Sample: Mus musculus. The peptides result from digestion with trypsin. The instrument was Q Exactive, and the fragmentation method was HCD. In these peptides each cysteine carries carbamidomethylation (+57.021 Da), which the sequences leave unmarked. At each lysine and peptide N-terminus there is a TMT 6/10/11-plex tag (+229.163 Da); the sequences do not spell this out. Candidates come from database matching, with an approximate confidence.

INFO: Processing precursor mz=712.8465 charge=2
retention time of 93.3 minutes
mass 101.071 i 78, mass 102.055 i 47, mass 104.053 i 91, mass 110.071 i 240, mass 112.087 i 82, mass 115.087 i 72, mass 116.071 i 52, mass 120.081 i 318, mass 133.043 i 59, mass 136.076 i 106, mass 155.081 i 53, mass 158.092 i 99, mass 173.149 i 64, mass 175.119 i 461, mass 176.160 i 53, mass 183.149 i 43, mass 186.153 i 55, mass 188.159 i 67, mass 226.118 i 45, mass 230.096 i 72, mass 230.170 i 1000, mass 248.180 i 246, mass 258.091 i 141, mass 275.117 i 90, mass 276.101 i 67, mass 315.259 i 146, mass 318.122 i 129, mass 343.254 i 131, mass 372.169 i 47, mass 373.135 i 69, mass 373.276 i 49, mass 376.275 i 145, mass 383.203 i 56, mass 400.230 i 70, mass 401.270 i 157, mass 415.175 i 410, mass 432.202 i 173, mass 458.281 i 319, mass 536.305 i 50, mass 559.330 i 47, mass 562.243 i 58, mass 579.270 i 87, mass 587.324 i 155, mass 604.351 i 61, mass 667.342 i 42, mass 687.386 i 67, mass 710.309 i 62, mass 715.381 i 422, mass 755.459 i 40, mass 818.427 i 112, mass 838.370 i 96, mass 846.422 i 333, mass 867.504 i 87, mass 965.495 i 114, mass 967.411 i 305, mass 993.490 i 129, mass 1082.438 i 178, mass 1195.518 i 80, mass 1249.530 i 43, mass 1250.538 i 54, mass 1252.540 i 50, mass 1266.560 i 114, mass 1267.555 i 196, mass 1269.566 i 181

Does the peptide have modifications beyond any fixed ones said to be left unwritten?
No modifications to list.

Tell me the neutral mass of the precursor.
Neutral mass: 1423.678 Da; formula: (m/z − 1.00728) × 2.

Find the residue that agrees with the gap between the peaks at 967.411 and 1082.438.
The observed gap, 115.027, agrees with the residue mass of aspartate (D), 115.027.

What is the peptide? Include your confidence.
IDEQMFPCR
Confidence: almost certain

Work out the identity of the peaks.
  230.170 tag ion
  175.119 y1
  715.381 b4
  415.175 y3-NH3
  846.422 b5
  458.281 b2
  120.081 imm(F)
  967.411 y7
  1082.438 y8
  432.202 y3
  587.324 b3
  315.259 a1
  258.091 internal-PC
  343.254 b1
  993.490 b6
  318.122 y2-NH3
  965.495 a6
  818.427 a5
  158.092 y1-NH3
  838.370 y6
  104.053 imm(M)
  579.270 y4
  112.087 imm(R-NH3)
  101.071 imm(Q)
  230.096 internal-PC-CO
  373.135 internal-DEQ
  687.386 a4
  710.309 y5
  133.043 imm(C(cam))
  562.243 y4-NH3
  102.055 imm(E)
  559.330 a3

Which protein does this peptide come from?
Muskelin (Mkln1, O89050), residues 121 to 129.

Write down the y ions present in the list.
y1, y3, y4, y5, y6, y7 and y8.

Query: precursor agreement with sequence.
Theoretical m/z 712.8468; mass error -0.5 ppm.